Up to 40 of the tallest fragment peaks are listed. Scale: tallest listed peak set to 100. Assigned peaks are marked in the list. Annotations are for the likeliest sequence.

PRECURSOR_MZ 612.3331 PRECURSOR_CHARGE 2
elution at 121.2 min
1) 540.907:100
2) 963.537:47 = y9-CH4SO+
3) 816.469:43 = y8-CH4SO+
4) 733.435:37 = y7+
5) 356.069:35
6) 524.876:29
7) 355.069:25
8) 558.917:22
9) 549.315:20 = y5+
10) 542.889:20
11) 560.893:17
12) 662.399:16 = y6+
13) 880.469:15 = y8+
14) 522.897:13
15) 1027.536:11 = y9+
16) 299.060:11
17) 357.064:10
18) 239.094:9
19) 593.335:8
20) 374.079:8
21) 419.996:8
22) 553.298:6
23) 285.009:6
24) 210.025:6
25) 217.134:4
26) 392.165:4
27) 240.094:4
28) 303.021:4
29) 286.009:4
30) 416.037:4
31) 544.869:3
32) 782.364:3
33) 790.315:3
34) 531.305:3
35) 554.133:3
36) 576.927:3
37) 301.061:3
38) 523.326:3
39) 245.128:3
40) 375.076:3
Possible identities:
1) VPFM[+15.9949]ALGLGFR (0.99)
Modifications: oxidation on M4 | Chemical formula: C58H90N14O13S | Monoisotopic mass: 1222.6533 Da | Share of listed intensity explained: 33% | Neutral mass: 1222.652 Da | Residues the ladder does not order: V1-P2, G7-R11

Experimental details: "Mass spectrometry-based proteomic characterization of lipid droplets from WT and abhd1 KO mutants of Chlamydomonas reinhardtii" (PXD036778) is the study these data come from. The sample was taken from Chlamydomonas reinhardtii. Sample conditions: material: isolated lipid droplets; treatment: nitrogen starvation; genotype: abhd1-1 knockout. Proteins were digested with trypsin. The instrument was Q Exactive HF.